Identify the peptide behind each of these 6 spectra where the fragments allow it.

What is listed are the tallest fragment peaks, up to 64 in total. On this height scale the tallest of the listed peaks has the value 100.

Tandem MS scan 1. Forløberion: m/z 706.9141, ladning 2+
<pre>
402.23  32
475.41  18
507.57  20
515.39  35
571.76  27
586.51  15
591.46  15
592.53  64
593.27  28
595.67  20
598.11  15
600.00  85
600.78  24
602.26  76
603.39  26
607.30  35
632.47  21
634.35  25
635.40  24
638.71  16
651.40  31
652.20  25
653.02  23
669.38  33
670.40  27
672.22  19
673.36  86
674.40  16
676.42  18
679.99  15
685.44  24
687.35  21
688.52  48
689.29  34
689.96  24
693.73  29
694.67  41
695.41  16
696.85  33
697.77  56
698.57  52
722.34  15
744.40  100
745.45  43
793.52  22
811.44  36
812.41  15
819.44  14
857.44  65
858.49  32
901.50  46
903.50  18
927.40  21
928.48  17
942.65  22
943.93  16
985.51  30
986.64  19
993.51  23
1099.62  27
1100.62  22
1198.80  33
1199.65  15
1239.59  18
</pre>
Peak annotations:
402.23 → y(3) +NLR
515.39 → y(4) +L
602.26 → y(5) +S
673.36 → y(6) +A
744.40 → y(7) +A
857.44 → y(8) +L
985.51 → y(9) +Q
1099.62 → y(10) +N
1198.80 → y(11) +V
600.00 → y(11)(2+)
669.38 → b(6)
811.44 → b(8) +AA
651.40 → b(6)-18
722.34 → b(7)-18
793.52 → b(8)-18
993.51 → b(10)-18
697.77 → precursor-18(2+)
603.39 → y(5) iso1
674.40 → y(6) iso1
745.45 → y(7) iso1
812.41 → b(8) iso1
858.49 → y(8) iso1
986.64 → y(9) iso1
1100.62 → y(10) iso1
1199.65 → y(11) iso1
Likeliest peptide: TIVNQLAASLNLR
ID confidence: 99%
Other contenders: -
Molecular formula: C61H109N19O19 | Mass error: -0.8 ppm | Intensity explained: 50% | Bond coverage: 9 of 12 | From protein: Carboxypeptidase (KP509_17G021700, A0A8T2SWI2) | Measured neutral mass: 1411.814 Da

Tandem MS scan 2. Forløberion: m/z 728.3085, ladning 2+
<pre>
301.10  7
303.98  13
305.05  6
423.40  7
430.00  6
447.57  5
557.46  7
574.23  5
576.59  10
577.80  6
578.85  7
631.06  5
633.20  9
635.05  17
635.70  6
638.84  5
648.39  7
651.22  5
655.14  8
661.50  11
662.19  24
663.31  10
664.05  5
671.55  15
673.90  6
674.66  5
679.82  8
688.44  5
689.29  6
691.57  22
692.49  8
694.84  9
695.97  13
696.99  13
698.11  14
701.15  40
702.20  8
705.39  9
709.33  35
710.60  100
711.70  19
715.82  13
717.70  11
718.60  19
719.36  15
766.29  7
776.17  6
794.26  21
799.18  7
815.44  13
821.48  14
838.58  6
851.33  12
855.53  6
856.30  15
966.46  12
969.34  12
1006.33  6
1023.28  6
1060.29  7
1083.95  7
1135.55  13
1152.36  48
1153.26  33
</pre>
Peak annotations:
303.98 → y(2) +ER
662.19 → y(6)
799.18 → y(7) +H
856.30 → y(8) +G
969.34 → y(9) +L
794.26 → b(8)
851.33 → b(9) +G
966.46 → b(10) +D
1152.36 → b(12) +AD
776.17 → b(8)-18
766.29 → a(8)
663.31 → y(6) iso1
1153.26 → b(12) iso1
Likeliest peptide: GEDGQLGHGDADER
ID confidence: 99%
Other contenders: -
Molecular formula: C56H86N20O26 | Mass error: +0.2 ppm | Intensity explained: 26% | Bond coverage: 7 of 13 | From protein: RCC1-like domain-containing protein (KP509_38G035100, A0A8T2Q3J7) | Measured neutral mass: 1454.602 Da

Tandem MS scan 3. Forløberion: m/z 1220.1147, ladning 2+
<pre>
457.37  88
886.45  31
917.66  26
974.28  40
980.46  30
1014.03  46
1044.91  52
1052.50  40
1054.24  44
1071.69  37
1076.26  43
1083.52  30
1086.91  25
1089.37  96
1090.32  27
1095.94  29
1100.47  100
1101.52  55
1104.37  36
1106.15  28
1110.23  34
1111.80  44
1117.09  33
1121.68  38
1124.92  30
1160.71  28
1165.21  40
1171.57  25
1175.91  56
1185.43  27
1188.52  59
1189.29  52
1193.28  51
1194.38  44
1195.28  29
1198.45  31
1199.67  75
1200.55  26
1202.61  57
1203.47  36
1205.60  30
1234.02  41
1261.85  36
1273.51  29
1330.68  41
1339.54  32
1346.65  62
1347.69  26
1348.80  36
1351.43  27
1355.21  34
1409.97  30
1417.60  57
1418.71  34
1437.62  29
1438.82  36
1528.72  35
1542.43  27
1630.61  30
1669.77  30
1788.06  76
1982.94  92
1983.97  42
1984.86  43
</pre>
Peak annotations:
457.37 → y(4)
886.45 → y(8)
1100.47 → y(10) +DV
1199.67 → y(11) +V
1346.65 → y(12) +F
1417.60 → y(13) +A
1788.06 → y(16) +NQQ
1089.37 → y(19)(2+) +YIL
1339.54 → b(11)
1982.94 → b(17)
1083.52 → y(10)-17
1437.62 → b(12)-17
1101.52 → y(10) iso1
1200.55 → y(11) iso1
1347.69 → y(12) iso1
1418.71 → y(13) iso1
1983.97 → b(17) iso1
Likeliest peptide: FDYILNQQAFVDVDTNVPVNK
ID confidence: 90%
Other contenders: -
Molecular formula: C111H167N27O35 | Mass error: +1.3 ppm | Intensity explained: 35% | Bond coverage: 8 of 20 | From protein: Ketol-acid reductoisomerase, chloroplastic (KP509_25G011700, A0A8T2RQ10) | Measured neutral mass: 2438.215 Da

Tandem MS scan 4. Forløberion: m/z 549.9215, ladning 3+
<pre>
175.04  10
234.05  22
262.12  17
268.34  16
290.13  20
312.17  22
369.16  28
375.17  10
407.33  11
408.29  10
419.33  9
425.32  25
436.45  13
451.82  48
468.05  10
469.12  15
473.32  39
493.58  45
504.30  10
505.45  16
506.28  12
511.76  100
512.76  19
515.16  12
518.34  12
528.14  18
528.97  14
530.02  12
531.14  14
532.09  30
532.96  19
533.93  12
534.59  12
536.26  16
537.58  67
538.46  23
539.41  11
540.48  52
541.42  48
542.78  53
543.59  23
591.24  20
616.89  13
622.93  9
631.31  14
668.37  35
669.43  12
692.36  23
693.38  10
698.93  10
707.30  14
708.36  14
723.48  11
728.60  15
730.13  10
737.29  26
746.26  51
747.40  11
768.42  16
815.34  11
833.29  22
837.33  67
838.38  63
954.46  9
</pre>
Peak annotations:
175.04 → y(1) +R
312.17 → y(2) +H
425.32 → y(3) +L
668.37 → y(5) +DQ
451.82 → y(7)(2+) +SF
473.32 → y(11)(3+)
511.76 → y(12)(3+) +D
746.26 → b(6)
833.29 → b(7) +S
737.29 → b(12)(2+)
536.26 → y(4)-17
369.16 → b(3)-18
631.31 → b(5) or y(10)(2+)
815.34 → y(6) or b(7)-18
669.43 → y(5) iso1
747.40 → b(6) iso1
Likeliest peptide: DDRPFDSFDQLHR
ID confidence: 99%
Other contenders: -
Molecular formula: C71H102N22O24 | Mass error: -0.6 ppm | Intensity explained: 32% | Bond coverage: 8 of 12 | From protein: Lipoxygenase (KP509_04G084600, A0A8T2V200) | Measured neutral mass: 1646.743 Da

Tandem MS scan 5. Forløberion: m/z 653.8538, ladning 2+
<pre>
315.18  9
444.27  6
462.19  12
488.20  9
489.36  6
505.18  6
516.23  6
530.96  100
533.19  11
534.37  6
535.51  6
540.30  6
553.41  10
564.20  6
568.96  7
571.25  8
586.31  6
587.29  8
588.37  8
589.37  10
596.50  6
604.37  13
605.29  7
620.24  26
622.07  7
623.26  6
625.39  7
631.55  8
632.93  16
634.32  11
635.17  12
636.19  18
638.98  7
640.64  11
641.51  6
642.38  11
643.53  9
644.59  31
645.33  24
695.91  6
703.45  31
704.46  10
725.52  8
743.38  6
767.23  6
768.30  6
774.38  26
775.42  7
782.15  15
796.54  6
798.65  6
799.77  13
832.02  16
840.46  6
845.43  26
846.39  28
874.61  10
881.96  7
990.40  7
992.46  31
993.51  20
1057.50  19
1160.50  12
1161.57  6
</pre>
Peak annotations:
703.45 → y(7)
774.38 → y(8) +A
845.43 → y(9) +A
992.46 → y(10) +F
553.41 → y(11)(2+) +I
315.18 → b(3) +SNI
462.19 → b(4) +F
533.19 → b(5) +A
604.37 → b(6) +A
990.40 → b(10)
1160.50 → b(12) +AV
444.27 → b(4)-18
516.23 → b(5)-17
586.31 → b(6)-18
587.29 → b(6)-17
505.18 → a(5)
644.59 → precursor-18(2+)
704.46 → y(7) iso1
775.42 → y(8) iso1
993.51 → y(10) iso1
1161.57 → b(12) iso1
Likeliest peptide: SNIFAAGDITAVK
ID confidence: 99%
Other contenders: -
Molecular formula: C58H95N15O19 | Mass error: +0.1 ppm | Intensity explained: 36% | Bond coverage: 7 of 12 | From protein: FAD/NAD(P)-binding domain-containing protein (KP509_37G010700, A0A8T2Q637) | Measured neutral mass: 1305.693 Da

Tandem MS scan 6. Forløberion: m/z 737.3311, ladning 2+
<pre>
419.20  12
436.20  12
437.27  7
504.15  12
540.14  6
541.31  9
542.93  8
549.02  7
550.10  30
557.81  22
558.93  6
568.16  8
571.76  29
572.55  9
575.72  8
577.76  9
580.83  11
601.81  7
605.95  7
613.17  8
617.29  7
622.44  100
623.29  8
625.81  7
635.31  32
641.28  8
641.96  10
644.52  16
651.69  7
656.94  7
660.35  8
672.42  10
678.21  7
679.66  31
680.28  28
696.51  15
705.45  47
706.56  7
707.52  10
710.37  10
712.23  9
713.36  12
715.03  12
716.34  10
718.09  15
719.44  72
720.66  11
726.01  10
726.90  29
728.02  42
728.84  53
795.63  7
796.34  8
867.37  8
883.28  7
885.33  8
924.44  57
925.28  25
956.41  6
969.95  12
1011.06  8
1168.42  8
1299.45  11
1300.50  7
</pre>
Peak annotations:
419.20 → y(4)
796.34 → y(7) +MM[Oxidation]V
867.37 → y(8) +A
924.44 → y(9) +G
635.31 → y(12)(2+) +PTF
550.10 → b(5)
678.21 → b(7) +GA
956.41 → b(9) +MM[Oxidation]
660.35 → b(7)-18
728.02 → precursor-18(2+)
925.28 → y(9) iso1
Likeliest peptide: M[Oxidation]GPTFGAMM[Oxidation]VSGQK
ID confidence: 50%
Other contenders: M[Oxidation]GPTFGAM[Oxidation]MVSGQK (prob. 40%)
From protein: Thiamine thiazole synthase, chloroplastic (THI1, A0A8T2R0D7) | Measured neutral mass: 1472.648 Da

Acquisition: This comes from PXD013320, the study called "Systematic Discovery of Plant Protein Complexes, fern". The sample analysed here came from Ceratopteris richardii. The proteins were cleaved with trypsin. Spectrometer: Orbitrap Fusion. Low-resolution MS/MS; allow 0.5 m/z on fragment masses.